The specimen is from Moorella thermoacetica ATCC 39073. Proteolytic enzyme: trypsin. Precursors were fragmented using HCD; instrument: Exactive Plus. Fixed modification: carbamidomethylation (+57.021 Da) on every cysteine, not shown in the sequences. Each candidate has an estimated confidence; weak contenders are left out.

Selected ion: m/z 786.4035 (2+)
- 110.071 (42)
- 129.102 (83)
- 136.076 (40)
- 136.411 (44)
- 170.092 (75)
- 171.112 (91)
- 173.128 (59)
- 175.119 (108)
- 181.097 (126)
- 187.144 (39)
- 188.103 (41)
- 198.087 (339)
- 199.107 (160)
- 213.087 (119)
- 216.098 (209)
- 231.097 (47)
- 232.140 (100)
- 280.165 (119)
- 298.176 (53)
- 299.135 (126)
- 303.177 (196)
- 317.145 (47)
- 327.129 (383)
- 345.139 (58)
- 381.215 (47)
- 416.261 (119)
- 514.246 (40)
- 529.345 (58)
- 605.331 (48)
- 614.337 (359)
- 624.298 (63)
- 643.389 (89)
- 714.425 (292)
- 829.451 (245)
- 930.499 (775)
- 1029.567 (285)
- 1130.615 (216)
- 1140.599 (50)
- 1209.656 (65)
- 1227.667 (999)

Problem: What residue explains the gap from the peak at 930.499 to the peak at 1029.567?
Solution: Spacing 99.068 -> valine (V), residue mass 99.068.

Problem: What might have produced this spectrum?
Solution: GGTEPTVTDANLIAGR
Match confidence: 99%

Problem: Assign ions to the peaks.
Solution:
mz,ion
171.112,int PT-CO
175.119,y1
181.097,int PT-H2O
188.103,a3
198.087,b3-H2O
199.107,int PT
213.087,int TE-H2O
216.098,b3
231.097,int TE
232.140,y2
280.165,int PTV-H2O
298.176,int PTV
303.177,y3
317.145,a4
327.129,b4-H2O
345.139,b4
416.261,y4
514.246,int PTVTD
529.345,y5
605.331,y12-H2O^2
614.337,y12^2
624.298,b7-H2O
643.389,y6
714.425,y7
829.451,y8
930.499,y9
1029.567,y10
1130.615,y11
1209.656,y12-H2O
1227.667,y12